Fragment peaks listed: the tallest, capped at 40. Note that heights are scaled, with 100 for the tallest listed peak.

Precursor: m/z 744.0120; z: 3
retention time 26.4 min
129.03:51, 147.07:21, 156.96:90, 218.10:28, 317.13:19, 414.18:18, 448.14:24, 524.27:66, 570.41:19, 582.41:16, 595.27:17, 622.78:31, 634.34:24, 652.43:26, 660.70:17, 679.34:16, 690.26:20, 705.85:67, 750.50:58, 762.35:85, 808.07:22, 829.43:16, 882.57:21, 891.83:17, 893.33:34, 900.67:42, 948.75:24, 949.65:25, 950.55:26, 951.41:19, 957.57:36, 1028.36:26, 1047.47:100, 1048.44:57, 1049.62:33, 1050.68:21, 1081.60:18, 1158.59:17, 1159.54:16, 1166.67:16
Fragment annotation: 147.07 is y1 +K; 218.10 is y2 +A; 448.14 is y4 +TE; 634.34 is y6 +AD; 762.35 is y8 +GA; 893.33 is y9 +M; 950.55 is y10 +G; 1047.47 is y11 +P; 524.27 is y11 2+; 652.43 is y13 2+ +KQ; 750.50 is y15 2+ +PV; 808.07 is y16 2+ +D; 900.67 is y18 2+ +GQ; 957.57 is y19 2+ +N; 317.13 is b3 +MGQ; 891.83 is b18 2+; 129.03 is y1-H2O; 414.18 is b4-NH3; 951.41 is y10 13C; 1048.44 is y11 13C
Candidates, best first:
  MGQNGQDPVKQPGMGAADTEAK: 99%
Mods: none
Elemental formula: C90H148N28O34S2
Monoisotopic mass: 2229.0154 Da
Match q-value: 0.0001
From protein: Protein piccolo (Pclo, Q9QYX7)
Stretches of unproven order: M1-Q3, G5-Q6, P8-V9, K10-Q11, G15-A16, A17-D18, T19-E20

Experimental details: Sample species: Mus musculus. The study seeks binding partners of the synaptic protein CTNND2 (delta-catenin) in developing synapses. Synaptic membrane fractions from postnatal day 15 mouse brains were immunoprecipitated with an anti-CTNND2 antibody or control rabbit IgG, and the bound proteins were identified by LC-MS/MS. Conditions of this sample: strain: Swiss; material: brain synaptic membrane fraction; time: postnatal day 15. Protein cleavage by trypsin. Acquisition details: instrument Orbitrap Fusion, fragmentation HCD. Low-resolution MS/MS; allow 0.5 m/z on fragment masses.